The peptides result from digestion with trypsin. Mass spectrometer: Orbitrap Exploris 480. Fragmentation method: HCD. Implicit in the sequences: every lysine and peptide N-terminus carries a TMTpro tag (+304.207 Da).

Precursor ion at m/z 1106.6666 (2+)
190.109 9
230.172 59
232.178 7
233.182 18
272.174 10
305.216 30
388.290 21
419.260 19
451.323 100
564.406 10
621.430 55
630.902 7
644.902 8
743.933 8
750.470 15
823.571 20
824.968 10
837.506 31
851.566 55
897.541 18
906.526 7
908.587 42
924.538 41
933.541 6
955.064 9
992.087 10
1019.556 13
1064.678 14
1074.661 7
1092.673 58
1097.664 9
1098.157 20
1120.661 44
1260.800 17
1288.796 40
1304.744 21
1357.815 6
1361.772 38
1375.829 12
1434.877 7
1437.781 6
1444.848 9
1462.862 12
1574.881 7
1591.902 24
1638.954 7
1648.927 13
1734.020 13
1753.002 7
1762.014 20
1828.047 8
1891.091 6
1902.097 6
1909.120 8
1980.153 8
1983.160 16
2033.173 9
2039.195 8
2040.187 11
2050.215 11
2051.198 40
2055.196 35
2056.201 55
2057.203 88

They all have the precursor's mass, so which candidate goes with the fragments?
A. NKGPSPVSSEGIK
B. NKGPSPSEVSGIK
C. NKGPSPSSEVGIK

Choice A, NKGPSPVSSEGIK. Count the b and y ions that match: 22 for A, 15 for B and 15 for C.

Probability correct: 99%
Peak labels:
451.323,y1 +K
564.406,y2 +I
621.430,y3 +G
750.470,y4 +E
837.506,y5 +S
924.538,y6 +S
1120.661,y8 +PV
1304.744,y10 +PS
1361.772,y11 +G
897.541,y12^2 +K
419.260,b1 +N
851.566,b2 +K
908.587,b3 +G
1092.673,b5 +PS
1288.796,b7 +PV
644.902,b7^2
1375.829,b8 +S
1462.862,b9 +S
1591.902,b10 +E
1648.927,b11 +G
824.968,b11^2
1762.014,b12 +I
906.526,y6-H2O
1074.661,b5-H2O
1357.815,b8-H2O
1444.848,b9-H2O
1574.881,b10-NH3
823.571,a2
1064.678,a5
1260.800,a7
1734.020,a12
1097.664,precursor-H2O^2
1098.157,precursor-NH3^2
305.216,whole tag